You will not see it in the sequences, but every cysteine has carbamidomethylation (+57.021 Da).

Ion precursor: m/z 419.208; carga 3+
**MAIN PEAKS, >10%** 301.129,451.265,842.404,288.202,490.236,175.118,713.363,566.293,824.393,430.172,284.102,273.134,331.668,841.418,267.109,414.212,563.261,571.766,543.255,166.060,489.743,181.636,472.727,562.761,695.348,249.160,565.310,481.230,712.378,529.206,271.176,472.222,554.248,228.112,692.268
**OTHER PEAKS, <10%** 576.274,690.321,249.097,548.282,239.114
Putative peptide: LYHEFN(+0.98)YIR (very high)
PTMs: deamidation on N6
Chemical formula: C60H82N14O16
Calculated monoisotopic mass: 1254.6033 Da
Explained intensity: 78%
Bond coverage: 8 of 8
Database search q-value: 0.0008
Protein: V-type proton ATPase subunit d (VMA6, P32366)
Protein positions: 76-84
Organism: Saccharomyces cerevisiae
Order taken from the database: none
Assignments:
175.12: y1
239.11: int. HE-28
249.10: int. HE-18
249.16: a2
267.11: int. HE
271.18: y2-17
273.13: int. YH-28
288.20: y2
301.13: int. YH
414.21: b3
430.17: int. YHE
451.27: y3
481.23: y7-18^2
490.24: y7^2
529.21: int. HEFN(+0.98)
543.26: b4
548.28: y4-18
562.76: y8-18^2
563.26: y8-18^2 isotope
566.29: y4
571.77: y8^2
690.32: b5
713.36: y5
824.39: y6-18
842.40: y6

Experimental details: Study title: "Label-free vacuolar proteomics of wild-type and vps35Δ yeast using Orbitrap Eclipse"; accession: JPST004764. Sample organism: Saccharomyces cerevisiae. Sample details: strain: BY4741; material: isolated vacuoles; genotype: vps35 deletion; time: stationary phase. The enzyme used for digestion was trypsin. Run on Orbitrap Eclipse, fragmented with HCD.